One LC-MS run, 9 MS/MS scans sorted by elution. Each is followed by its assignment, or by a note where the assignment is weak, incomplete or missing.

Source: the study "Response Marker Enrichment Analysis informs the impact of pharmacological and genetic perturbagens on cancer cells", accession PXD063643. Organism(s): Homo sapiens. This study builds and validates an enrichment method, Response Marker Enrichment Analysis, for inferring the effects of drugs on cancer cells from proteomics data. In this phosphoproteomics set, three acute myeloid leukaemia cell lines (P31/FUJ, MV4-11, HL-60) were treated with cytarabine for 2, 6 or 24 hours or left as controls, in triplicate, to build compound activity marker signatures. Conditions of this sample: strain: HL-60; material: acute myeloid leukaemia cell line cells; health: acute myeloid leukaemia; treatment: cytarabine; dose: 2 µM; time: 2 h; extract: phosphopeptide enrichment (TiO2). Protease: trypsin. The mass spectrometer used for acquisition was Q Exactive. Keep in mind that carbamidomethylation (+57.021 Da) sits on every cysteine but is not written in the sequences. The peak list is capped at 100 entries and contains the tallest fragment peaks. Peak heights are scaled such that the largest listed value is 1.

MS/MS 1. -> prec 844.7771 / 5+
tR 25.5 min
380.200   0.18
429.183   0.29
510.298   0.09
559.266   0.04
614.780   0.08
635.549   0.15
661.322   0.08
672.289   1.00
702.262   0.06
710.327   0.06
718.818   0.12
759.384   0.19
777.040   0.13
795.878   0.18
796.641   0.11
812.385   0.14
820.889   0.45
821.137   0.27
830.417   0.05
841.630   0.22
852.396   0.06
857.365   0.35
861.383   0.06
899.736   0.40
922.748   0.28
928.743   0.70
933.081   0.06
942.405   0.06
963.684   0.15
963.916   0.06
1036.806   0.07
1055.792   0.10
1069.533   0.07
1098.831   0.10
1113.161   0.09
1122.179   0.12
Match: DREDADIQREDPQARPLEGSSSEDSPPEGQAPPSHS[Phospho]PR
How sure: 50%
Next best: DREDADIQREDPQARPLEGSSSEDSPPEGQAPPS[Phospho]HSPR (confidence 10%)
The doubt is over which residue is modified.
Ions assigned for the leading candidate: 857.365 [y7], 429.183 [y7++], 718.818 [y13++], 702.262 [b6], 614.780 [b10++], 672.289 [b11++], 861.383 [b23+++], 899.736 [b24+++], 928.743 [b25+++], 759.384 [y7-H3PO4], 380.200 [y7-H3PO4++], 830.417 [y8-H3PO4]

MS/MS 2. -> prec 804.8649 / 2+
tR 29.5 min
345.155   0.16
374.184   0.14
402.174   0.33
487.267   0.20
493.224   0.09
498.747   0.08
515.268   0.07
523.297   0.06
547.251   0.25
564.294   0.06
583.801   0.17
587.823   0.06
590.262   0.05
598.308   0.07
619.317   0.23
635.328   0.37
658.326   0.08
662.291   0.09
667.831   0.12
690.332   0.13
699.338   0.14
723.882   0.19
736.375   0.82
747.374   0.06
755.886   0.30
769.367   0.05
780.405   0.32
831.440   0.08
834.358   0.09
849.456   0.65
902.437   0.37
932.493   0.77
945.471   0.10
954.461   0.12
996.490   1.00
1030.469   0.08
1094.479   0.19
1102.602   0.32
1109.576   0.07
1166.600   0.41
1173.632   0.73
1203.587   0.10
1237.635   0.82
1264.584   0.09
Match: LCAGIM[Oxidation]ITAS[Phospho]HNPK
How sure: 98%
Modifications: oxidation on M6 and phosphorylation on S10
Monoisotopic mass: 1607.7201 Da
Backbone bonds with an ion: 3 of 13
Taxon: Homo sapiens
Ions assigned: 834.358 [y7], 1094.479 [y9], 1264.584 [y11], 515.268 [b5], 564.294 [y5-H3PO4], 635.328 [y6-H3PO4], 736.375 [y7-H3PO4], 849.456 [y8-H3PO4], 996.490 [y9-H3PO4], 1109.576 [y10-H3PO4], 1166.600 [y11-H3PO4], 583.801 [y11-H3PO4++], 1237.635 [y12-H3PO4], 699.338 [y13-H3PO4++], 598.308 [b6-CH4SO], 755.886 [parent-H3PO4++]

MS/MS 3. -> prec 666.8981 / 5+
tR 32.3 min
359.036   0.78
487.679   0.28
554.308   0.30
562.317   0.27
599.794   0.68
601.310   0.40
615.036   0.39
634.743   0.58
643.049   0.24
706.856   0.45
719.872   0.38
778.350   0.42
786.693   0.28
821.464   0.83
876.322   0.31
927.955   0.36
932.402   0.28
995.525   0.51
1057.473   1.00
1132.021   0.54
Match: AHS[Phospho]EKDQPPFGDSDDSVEADKSSPGIHLER
How sure: 90%
Modifications: phosphorylation on S3
Monoisotopic mass: 3329.4474 Da
Backbone bonds with an ion: 9 of 29
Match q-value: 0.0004
Taxon: Homo sapiens
Ions assigned: 554.308 [y4], 821.464 [y7], 995.525 [y9], 562.317 [y10++], 719.872 [y13++], 927.955 [y17++], 1057.473 [y20++], 786.693 [y22+++], 876.322 [b7], 778.350 [b7-H3PO4]

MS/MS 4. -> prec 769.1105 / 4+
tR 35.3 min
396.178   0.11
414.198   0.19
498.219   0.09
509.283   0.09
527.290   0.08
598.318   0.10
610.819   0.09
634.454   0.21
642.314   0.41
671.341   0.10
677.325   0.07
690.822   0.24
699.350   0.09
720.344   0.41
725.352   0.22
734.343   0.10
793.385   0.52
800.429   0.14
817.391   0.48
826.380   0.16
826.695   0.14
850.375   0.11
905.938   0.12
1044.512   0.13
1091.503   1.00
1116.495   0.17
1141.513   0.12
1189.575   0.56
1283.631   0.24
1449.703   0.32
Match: SPQTLAPVGEDAMKTPS[Phospho]PAAEDAREPEAK
How sure: 90%
Modifications: phosphorylation on S17
Monoisotopic mass: 3072.4111 Da
Backbone bonds with an ion: 6 of 28
Taxon: Homo sapiens
Ions assigned: 800.429 [y7], 1044.512 [y9], 1283.631 [y12], 642.314 [y12++], 414.198 [b4], 527.290 [b5], 598.318 [b6], 1449.703 [y14-H3PO4], 725.352 [y14-H3PO4++], 1091.503 [y21-H3PO4++], 1189.575 [y23-H3PO4++], 498.219 [internal PVGED]

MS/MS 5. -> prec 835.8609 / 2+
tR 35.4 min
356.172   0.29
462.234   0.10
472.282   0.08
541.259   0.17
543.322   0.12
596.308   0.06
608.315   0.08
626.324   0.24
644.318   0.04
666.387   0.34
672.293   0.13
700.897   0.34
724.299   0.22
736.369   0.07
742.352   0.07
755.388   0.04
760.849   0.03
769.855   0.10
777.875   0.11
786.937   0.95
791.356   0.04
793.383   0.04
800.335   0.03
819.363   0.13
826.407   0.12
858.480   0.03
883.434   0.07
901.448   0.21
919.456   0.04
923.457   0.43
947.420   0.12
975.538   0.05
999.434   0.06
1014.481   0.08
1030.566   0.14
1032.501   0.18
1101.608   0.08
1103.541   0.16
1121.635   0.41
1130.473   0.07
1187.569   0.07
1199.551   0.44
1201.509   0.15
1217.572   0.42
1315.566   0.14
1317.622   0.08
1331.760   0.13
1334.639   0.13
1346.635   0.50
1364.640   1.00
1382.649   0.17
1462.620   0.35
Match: AHFNAMFQPSS[Phospho]PTR
How sure: 50%
Next best: AHFNAMFQPS[Phospho]SPTR (confidence 25%); AHFNAMFQPSSPT[Phospho]R (confidence 25%)
The doubt is over which residue is modified.
Taxon: Homo sapiens
Ions assigned for the leading candidate: 724.299 [y6], 999.434 [y8], 1130.473 [y9], 1201.509 [y10], 1462.620 [y12], 356.172 [b3], 672.293 [b6], 819.363 [b7], 947.420 [b8], 626.324 [y6-H3PO4], 901.448 [y8-H3PO4], 1032.501 [y9-H3PO4], 1103.541 [y10-H3PO4], 1217.572 [y11-H3PO4], 1364.640 [y12-H3PO4]

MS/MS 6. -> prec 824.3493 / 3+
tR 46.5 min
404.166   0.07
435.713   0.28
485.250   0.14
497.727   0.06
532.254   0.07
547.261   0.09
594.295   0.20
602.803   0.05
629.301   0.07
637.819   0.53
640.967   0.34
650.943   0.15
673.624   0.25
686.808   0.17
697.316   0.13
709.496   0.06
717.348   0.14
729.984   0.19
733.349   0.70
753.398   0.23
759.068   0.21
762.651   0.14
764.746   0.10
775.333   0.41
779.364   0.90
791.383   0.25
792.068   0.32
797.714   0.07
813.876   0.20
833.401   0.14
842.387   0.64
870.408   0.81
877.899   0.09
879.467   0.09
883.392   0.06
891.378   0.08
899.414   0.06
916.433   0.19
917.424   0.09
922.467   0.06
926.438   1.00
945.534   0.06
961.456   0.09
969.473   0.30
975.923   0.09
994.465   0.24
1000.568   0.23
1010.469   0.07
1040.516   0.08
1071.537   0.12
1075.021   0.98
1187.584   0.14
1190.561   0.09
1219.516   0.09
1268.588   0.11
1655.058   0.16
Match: VSPAS[Phospho]PAGS[Phospho]PSADFAVHGESLGDR
How sure: 50%
Next best: VS[Phospho]PASPAGS[Phospho]PSADFAVHGESLGDR (confidence 40%)
The doubt is over which residue is modified.
Taxon: Homo sapiens
Ions assigned for the leading candidate: 733.349 [y7], 870.408 [y8], 435.713 [y8++], 969.473 [y9], 1040.516 [y10], 1187.584 [y11], 594.295 [y11++], 779.364 [y15++], 891.378 [y17++], 813.876 [y16-H3PO4++], 842.387 [y17-H3PO4++], 926.438 [y19-H3PO4++]

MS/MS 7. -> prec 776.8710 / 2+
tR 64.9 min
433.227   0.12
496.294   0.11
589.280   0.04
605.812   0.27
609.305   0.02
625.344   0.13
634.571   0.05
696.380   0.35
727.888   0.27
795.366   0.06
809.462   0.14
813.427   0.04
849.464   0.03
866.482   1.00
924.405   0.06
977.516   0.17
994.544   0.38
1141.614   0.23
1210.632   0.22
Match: MLS[Phospho]FQGLAELAHR
How sure: 99%
Modifications: phosphorylation on S3
Monoisotopic mass: 1551.7269 Da
Backbone bonds with an ion: 7 of 12
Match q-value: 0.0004
Taxon: Homo sapiens
Ions assigned: 496.294 [y4], 625.344 [y5], 696.380 [y6], 809.462 [y7], 866.482 [y8], 994.544 [y9], 1141.614 [y10], 849.464 [y8-NH3], 977.516 [y9-NH3], 1210.632 [y11-H3PO4], 605.812 [y11-H3PO4++], 589.280 [b5-H3PO4], 727.888 [parent-H3PO4++]

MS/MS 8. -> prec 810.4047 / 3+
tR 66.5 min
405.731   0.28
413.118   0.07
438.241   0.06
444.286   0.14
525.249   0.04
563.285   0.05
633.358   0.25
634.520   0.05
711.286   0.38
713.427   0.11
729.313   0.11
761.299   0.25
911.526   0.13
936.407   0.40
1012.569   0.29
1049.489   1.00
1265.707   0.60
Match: QLDEVLAS[Phospho]IDALT[Phospho]EVVAAVKGK
How sure: 60%
Ions assigned: 1265.707 [y12], 633.358 [y12++], 936.407 [b8], 1049.489 [b9]

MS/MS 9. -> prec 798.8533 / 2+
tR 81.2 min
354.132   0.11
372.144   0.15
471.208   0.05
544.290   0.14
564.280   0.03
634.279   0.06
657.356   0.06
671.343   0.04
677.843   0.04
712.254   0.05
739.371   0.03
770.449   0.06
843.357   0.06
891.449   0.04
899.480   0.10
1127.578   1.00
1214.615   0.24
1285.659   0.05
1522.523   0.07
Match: S[Phospho]GSASPMELLSYFK
How sure: 60%
Next best: SGS[Phospho]ASPMELLSYFK (confidence 30%)
The doubt is over which residue is modified.
Taxon: Homo sapiens
Ions assigned for the leading candidate: 657.356 [y5], 770.449 [y6], 899.480 [y7], 1127.578 [y9], 1214.615 [y10], 1285.659 [y11], 677.843 [y12-H2O++], 372.144 [b5-H3PO4], 671.343 [internal PMELLS]